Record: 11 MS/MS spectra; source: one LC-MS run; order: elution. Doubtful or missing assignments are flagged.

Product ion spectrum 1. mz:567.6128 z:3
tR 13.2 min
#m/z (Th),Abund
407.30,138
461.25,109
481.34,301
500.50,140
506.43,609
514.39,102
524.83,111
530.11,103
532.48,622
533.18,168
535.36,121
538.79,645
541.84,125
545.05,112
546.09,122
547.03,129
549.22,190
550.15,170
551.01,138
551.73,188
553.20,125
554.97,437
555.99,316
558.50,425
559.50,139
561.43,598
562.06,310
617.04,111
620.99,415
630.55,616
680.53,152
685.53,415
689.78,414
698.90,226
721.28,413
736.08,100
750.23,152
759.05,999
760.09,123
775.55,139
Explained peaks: {"y8++": 407.30, "b4": 461.25, "y14+++": 506.43, "y10++": 514.39, "y15+++": 538.79, "y12++": 620.99, "y13++ or y7": 685.53, "b13++": 698.90, "y14++": 759.05}
Best match: SPFEVNVDKAHGDASK
Posterior probability: 90%
Formula: C73H113N21O26
Error: +0.0 ppm
Precursor neutral mass: 1699.817 Da

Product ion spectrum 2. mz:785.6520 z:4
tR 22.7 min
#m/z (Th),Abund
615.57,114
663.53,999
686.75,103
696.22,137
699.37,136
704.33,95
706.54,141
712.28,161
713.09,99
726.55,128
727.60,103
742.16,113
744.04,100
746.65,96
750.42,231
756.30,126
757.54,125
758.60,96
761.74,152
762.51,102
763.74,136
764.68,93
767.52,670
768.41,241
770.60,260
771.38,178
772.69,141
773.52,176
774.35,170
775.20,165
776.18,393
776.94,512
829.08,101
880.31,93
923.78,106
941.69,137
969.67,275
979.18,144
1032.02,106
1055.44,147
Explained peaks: {"y6": 726.55, "b12++": 773.52, "b16++": 979.18, "y9": 1055.44}
Best match: (-17.03)-QLQQQREEKEQHGLQLQSEINQLHSK
Posterior probability: 90%
Formula: C132H215N43O46
Error: -0.6 ppm
Precursor neutral mass: 3138.579 Da

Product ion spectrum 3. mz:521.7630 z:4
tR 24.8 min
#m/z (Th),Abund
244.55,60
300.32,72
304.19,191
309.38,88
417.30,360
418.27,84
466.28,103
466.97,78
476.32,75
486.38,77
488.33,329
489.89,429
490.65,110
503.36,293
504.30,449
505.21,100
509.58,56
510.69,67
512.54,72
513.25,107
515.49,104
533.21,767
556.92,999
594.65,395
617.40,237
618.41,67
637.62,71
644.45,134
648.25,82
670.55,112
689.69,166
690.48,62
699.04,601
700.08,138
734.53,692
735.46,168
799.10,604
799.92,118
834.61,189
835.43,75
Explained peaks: {"b6++": 309.38, "b4": 417.30, "b4 isotope": 418.27, "b5": 488.33, "y13+++": 533.21, "y14+++": 556.92, "b6": 617.40, "b6 isotope": 618.41, "b17+++": 637.62, "y11++": 670.55, "y12++": 734.53, "y13++": 799.10, "y14++": 834.61}
Best match: LTSDAEKESVMMFGRNLR
Posterior probability: 90%
Formula: C87H146N26O29S2
Error: +1.8 ppm
Precursor neutral mass: 2083.023 Da

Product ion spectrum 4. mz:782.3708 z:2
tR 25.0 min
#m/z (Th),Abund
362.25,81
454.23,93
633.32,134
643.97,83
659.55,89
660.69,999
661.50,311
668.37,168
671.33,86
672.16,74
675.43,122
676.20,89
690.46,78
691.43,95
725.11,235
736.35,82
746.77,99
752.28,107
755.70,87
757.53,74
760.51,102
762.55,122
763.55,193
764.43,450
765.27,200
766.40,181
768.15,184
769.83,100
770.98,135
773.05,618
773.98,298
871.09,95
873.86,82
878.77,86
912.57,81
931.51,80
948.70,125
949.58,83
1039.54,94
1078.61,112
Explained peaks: {"b5": 633.32, "y10++": 668.37, "y11++": 725.11, "prec-H2O++": 773.05, "y7": 931.51, "b8": 1039.54, "y8": 1078.61}
Best match: DIQEFYKDTYNK
Posterior probability: 99%
Formula: C71H102N16O24
Error: +1.1 ppm
Precursor neutral mass: 1562.727 Da

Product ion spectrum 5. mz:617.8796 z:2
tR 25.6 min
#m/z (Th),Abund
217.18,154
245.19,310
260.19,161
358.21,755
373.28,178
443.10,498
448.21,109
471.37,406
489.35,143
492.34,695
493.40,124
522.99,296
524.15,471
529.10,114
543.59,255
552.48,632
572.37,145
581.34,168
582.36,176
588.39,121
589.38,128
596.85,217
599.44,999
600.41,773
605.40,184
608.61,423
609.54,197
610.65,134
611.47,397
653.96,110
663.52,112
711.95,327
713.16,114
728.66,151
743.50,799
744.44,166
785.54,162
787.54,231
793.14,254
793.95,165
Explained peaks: {"y2": 260.19, "y4": 448.21, "b4": 492.34, "b4 isotope": 493.40, "b10++": 552.48, "b5-NH3": 572.37, "b5": 589.38, "prec-H2O++": 608.61, "y7": 743.50, "y7 isotope": 744.44, "b7": 787.54}
Best match: KHLIPVVTSQL
Posterior probability: 99%
Formula: C57H99N15O15
Error: +0.1 ppm
Precursor neutral mass: 1233.745 Da

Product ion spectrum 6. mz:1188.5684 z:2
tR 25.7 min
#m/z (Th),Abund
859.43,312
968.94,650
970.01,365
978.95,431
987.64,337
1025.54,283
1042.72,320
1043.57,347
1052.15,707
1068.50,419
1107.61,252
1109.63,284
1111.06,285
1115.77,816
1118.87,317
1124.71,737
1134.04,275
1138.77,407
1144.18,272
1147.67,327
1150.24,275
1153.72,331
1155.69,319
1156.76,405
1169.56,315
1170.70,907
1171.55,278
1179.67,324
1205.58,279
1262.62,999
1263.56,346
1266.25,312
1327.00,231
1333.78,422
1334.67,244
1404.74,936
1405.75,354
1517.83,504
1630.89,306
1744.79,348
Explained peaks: {"b9": 859.43, "y19++": 987.64, "b11-H2O": 1025.54, "b11": 1043.57, "y20++": 1052.15, "y9": 1068.50, "y21++": 1109.63, "b22++": 1115.77, "prec-H2O++": 1179.67, "y10": 1205.58, "y11": 1262.62, "y11 isotope": 1263.56, "y12": 1333.78, "y12 isotope": 1334.67, "y13": 1404.74, "y13 isotope": 1405.75, "y14": 1517.83, "y15": 1630.89, "b18": 1744.79}
Best match: SADESGQALLAAGHYASDEVKEK
Posterior probability: 99%
Formula: C100H158N28O39
Error: -0.8 ppm
Precursor neutral mass: 2375.122 Da

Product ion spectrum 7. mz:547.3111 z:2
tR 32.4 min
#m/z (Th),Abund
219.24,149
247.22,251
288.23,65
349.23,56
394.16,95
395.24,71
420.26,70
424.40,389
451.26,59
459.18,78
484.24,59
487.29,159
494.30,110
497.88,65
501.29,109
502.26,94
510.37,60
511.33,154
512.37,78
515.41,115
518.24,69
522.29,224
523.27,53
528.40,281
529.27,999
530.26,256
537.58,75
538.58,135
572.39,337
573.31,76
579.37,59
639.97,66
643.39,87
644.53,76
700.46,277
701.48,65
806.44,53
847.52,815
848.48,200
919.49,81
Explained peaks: {"a2": 219.24, "b2": 247.22, "y2": 288.23, "b3": 394.16, "y9++": 424.40, "b4": 451.26, "a5": 494.30, "y10++": 497.88, "y5": 515.41, "b5": 522.29, "b5 isotope": 523.27, "prec-H2O++": 538.58, "y6": 572.39, "y6 isotope": 573.31, "b6": 579.37, "y7": 643.39, "y8": 700.46, "y8 isotope": 701.48, "b9": 806.44, "y9": 847.52, "y9 isotope": 848.48, "b10": 919.49}
Best match: VFFGAGGGIIR
Posterior probability: 99%
Formula: C52H80N14O12
Error: -0.3 ppm
Precursor neutral mass: 1092.608 Da

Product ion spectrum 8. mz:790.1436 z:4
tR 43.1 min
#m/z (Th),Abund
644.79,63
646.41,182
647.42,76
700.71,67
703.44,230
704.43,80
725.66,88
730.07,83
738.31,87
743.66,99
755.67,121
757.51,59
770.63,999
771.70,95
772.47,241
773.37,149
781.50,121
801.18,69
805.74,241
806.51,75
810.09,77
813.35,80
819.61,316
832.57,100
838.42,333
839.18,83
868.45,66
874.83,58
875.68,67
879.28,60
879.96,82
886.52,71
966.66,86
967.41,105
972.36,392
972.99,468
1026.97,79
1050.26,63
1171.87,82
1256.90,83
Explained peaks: {"y6": 646.41, "y6 isotope": 647.42, "y7": 703.44, "y7 isotope": 704.43, "b23+++": 838.42, "y27+++": 972.36, "b21++ or y22-H2O++": 1171.87, "b23++": 1256.90}
Best match: DQPQEEADVGPAVHHVYELINLGPSSISR
Posterior probability: 60%
Lower-ranked matches: anything else, 40%
Precursor neutral mass: 3156.545 Da

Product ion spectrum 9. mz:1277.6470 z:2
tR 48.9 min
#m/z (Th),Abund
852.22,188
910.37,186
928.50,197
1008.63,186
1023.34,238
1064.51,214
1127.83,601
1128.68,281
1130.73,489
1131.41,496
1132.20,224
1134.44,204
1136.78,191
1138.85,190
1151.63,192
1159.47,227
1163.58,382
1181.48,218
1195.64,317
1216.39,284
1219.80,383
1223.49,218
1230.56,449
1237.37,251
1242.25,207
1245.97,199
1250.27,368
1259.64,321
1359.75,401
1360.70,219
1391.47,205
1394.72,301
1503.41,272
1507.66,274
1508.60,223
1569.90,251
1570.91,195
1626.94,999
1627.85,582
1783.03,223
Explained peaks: {"b8-H2O": 910.37, "b8": 928.50, "b10-H2O or y9": 1064.51, "y10": 1163.58, "b11": 1195.64, "y12": 1359.75, "y12 isotope": 1360.70, "y14": 1569.90, "y14 isotope": 1570.91, "y15": 1626.94, "y15 isotope": 1627.85, "y17": 1783.03}
Best match: SYYEQTGVGPLPVVLFNGM(+15.99)PLEK
Posterior probability: 90%
Formula: C118H180N26O35S
Error: -1.2 ppm
Precursor neutral mass: 2553.279 Da

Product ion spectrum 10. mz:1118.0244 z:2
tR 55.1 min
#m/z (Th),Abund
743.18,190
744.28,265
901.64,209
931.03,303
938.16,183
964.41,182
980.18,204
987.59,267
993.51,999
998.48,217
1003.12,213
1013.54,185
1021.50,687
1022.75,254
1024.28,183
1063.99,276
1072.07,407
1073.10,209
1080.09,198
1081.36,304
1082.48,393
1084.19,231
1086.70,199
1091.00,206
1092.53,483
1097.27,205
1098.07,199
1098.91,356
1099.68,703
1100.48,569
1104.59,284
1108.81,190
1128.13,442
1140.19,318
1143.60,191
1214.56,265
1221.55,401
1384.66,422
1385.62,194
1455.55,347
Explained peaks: {"y7": 964.41, "y8": 1021.50, "y9": 1092.53, "b9": 1143.60, "b10": 1214.56, "y10": 1221.55, "y11": 1384.66, "y11 isotope": 1385.62, "y12": 1455.55}
Best match: YNEFLLAYEAGDM(+15.99)LDWIR
Posterior probability: 90%
Formula: C103H147N23O31S
Error: -0.5 ppm
Precursor neutral mass: 2234.034 Da

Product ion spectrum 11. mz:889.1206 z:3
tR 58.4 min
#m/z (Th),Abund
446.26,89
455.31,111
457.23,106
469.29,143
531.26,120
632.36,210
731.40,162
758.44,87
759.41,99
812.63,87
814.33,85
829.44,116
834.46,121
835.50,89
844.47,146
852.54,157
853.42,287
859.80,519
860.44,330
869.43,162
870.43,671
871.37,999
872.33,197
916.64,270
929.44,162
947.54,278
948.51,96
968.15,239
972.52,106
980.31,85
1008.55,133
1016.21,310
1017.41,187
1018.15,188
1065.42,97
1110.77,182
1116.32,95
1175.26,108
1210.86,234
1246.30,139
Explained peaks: {"y4": 446.26, "y5": 632.36, "y6": 731.40, "b8": 834.46, "y7": 844.47, "y15++": 859.80, "y16++": 916.64, "b9-H2O": 929.44, "b9": 947.54, "b9 isotope": 948.51, "b18++": 968.15, "y8": 972.52, "b19-H2O++": 1008.55, "y18++": 1016.21, "y19++": 1065.42, "b20++": 1110.77, "y20++": 1116.32, "b21++": 1175.26, "b22++": 1210.86, "b23++": 1246.30}
Best match: SLAYTVAQLPC(+57.02)ASM(+15.99)ALQIVWEAAR
Posterior probability: 90%
Formula: C118H189N31O35S2
Error: -0.2 ppm
Precursor neutral mass: 2664.340 Da

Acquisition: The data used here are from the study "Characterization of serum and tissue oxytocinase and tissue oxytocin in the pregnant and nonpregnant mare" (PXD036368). The sample was taken from Equus caballus. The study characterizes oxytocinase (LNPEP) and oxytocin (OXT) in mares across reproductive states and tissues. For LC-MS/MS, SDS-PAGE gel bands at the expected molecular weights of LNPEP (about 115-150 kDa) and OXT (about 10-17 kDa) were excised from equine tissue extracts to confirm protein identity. The protease here was trypsin. Analysis was carried out on Orbitrap Fusion. Fragment tolerance: 0.5 m/z.